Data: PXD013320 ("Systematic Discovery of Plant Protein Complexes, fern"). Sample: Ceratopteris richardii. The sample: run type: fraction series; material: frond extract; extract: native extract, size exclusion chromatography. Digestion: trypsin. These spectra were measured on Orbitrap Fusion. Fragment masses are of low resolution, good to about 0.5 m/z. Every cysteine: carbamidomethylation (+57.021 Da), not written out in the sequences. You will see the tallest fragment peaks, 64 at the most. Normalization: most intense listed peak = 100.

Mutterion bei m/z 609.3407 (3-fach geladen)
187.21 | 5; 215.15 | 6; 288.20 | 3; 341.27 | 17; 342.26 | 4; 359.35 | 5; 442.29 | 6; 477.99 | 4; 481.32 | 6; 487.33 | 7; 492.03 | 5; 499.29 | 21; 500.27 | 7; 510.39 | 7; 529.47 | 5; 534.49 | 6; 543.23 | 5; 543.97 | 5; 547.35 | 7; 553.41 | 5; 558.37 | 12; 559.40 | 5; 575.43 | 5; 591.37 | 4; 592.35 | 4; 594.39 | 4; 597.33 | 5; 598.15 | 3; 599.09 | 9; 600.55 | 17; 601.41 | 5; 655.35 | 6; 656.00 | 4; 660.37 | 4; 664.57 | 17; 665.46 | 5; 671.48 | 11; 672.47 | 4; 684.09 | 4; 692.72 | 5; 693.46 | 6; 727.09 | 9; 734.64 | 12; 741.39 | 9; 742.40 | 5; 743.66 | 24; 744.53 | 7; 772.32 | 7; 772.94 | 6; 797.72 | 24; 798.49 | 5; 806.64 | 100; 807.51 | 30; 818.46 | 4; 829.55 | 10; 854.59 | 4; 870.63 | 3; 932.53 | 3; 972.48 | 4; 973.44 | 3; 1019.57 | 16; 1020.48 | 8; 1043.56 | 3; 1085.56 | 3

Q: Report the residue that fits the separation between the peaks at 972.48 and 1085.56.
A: Gap 113.08: leucine or isoleucine (L/I), residue mass 113.08.

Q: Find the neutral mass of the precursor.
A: By the relation M = (m/z − 1.00728) × 3, M is 1825.000 Da.

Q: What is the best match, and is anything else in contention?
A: {"TLGSIHYSLLELGTPPK": "99%"}

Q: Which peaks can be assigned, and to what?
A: 187.21 a2, 215.15 b2, 341.27 y3, 442.29 y4, 481.32 y5-H2O, 499.29 y5, 500.27 y5 isotope, 591.37 b6-H2O, 594.39 y6-H2O, 599.09 b11-H2O++, 600.55 y11-H2O++, 664.57 b12++, 734.64 y13++ or b14-H2O++, 741.39 y7, 742.40 y7 isotope, 743.66 b14++, 772.32 b7, 806.64 y15++, 854.59 y8, 972.48 b9, 973.44 b9 isotope, 1085.56 b10

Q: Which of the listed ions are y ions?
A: y3, y4, y5, y7, y8 and y15.

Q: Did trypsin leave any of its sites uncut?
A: No site was missed.

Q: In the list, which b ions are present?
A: b2, b7, b9, b10, b12 and b14.

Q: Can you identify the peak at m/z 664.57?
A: m/z: 664.57 | Ion: b12++ | Description: the first 12 residues (TLGSIHYSLLEL), charge 2+